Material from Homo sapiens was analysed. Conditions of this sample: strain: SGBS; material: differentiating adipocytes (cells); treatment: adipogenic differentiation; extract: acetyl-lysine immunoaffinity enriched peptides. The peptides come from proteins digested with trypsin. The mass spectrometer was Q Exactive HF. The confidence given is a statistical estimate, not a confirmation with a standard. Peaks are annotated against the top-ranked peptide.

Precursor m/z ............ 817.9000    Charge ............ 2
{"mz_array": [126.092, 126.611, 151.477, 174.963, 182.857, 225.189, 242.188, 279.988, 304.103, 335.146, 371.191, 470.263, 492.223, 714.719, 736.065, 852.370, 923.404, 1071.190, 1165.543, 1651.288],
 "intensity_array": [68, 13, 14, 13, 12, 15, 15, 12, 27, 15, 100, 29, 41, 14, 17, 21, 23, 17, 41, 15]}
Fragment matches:
- 492.223: y4
- 852.370: y7 +C[Carbamidomethyl]SI
- 923.404: y8 +A
- 1165.543: y10 +LE
- 371.191: b3 +AEK[Acetyl]
- 470.263: b4 +V
- 126.092: Imm-K(ac)-NH3
Candidate: AEK[Acetyl]VLEAC[Carbamidomethyl]SIAC[Carbamidomethyl]NK
Chance of being right: 85%
Other contenders: something else, probability 15%
Mods: acetylation on K3, carbamidomethylation on C8 and carbamidomethylation on C12 | Molecular formula: C67H115N19O24S2 | Theoretical neutral mass: 1633.7804 Da | Precursor mass error: +3.1 ppm | Cleavages seen: 5 of 13 | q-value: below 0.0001 | Source protein: Serine hydroxymethyltransferase, cytosolic (SHMT1, P34896) | Protein positions: 373-386 | Species: Homo sapiens | Order taken from the database: A1-K3, L5-E6, C8-I10, A11-K14